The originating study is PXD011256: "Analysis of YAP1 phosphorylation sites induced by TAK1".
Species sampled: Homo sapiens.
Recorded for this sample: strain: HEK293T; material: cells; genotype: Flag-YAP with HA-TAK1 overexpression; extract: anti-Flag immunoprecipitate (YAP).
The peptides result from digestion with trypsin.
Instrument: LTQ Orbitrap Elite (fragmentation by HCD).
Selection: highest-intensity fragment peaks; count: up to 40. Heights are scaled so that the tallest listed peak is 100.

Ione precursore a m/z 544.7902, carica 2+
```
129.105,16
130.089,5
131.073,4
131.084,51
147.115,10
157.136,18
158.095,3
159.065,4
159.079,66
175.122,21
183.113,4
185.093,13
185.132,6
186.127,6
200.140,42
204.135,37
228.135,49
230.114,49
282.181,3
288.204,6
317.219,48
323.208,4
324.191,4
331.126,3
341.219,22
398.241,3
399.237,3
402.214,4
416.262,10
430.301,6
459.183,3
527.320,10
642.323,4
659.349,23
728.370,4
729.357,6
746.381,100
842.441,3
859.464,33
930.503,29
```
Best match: QTLSGGELQR
Certainty: 0.98
Modified residues: none; Monoisotopic mass: 1087.5622 Da; Intensity explained: 36%; Backbone bonds with an ion: 5 of 9; Organism: Homo sapiens; Precursor neutral mass: 1087.566 Da; Termini: one end was not made by the enzyme
Assignments: y1-NH3 = 158.095, y1 = 175.122, b2 = 230.114, internal-SGGE = 331.126, y3-NH3 = 399.237, y3 = 416.262, y6-NH3 = 642.323, y6 = 659.349, y7-H2O = 728.370, y7-NH3 = 729.357, y7 = 746.381, y8-NH3 = 842.441, y8 = 859.464